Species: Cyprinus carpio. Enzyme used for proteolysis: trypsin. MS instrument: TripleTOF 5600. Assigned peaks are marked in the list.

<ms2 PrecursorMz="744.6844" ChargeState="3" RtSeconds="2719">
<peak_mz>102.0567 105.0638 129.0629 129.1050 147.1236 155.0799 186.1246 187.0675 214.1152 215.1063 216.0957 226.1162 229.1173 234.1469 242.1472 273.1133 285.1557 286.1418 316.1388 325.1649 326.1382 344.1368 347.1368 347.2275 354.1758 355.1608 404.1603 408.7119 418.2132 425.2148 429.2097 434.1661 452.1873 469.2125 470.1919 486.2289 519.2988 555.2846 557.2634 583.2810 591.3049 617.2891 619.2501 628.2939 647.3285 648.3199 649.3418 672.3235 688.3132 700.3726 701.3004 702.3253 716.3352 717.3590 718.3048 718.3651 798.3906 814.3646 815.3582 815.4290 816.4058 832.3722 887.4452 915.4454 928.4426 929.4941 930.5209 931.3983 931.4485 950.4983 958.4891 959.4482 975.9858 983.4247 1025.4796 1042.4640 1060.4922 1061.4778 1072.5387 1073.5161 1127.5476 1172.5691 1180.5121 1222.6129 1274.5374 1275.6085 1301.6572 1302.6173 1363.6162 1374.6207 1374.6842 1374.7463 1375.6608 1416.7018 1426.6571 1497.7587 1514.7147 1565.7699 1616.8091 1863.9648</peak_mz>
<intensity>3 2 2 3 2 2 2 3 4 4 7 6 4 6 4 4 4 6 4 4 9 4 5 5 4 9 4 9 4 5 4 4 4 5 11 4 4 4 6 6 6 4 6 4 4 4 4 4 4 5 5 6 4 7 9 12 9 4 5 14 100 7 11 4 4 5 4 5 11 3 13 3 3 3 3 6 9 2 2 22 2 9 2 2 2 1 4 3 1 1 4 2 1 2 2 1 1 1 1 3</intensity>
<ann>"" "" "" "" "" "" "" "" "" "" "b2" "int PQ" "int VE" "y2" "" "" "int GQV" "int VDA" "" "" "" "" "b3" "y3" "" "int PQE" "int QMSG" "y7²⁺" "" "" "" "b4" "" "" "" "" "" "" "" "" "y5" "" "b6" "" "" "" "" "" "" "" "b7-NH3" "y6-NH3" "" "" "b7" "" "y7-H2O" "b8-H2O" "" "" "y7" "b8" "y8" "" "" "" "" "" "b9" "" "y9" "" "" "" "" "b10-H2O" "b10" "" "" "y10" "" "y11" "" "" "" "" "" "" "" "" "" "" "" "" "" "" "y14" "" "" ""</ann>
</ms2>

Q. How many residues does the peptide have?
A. Its length is 21 residues.

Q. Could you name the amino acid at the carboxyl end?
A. K (lysine).

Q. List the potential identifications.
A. SQMSGQVNVEVDAAPQEDLSK
Probability correct: 0.99
Other possibilities: none close

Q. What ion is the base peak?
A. The ion y7 accounts for m/z 816.4058: the last 7 residues (PQEDLSK), charge 1+.

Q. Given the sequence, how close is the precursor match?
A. Error in ppm: -2.8 (calculated m/z 744.6865).

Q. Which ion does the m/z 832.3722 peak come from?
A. m/z 832.3722 represents b8, namely the first 8 residues (SQMSGQVN), charge 1+.

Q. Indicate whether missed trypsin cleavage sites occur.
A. No, none.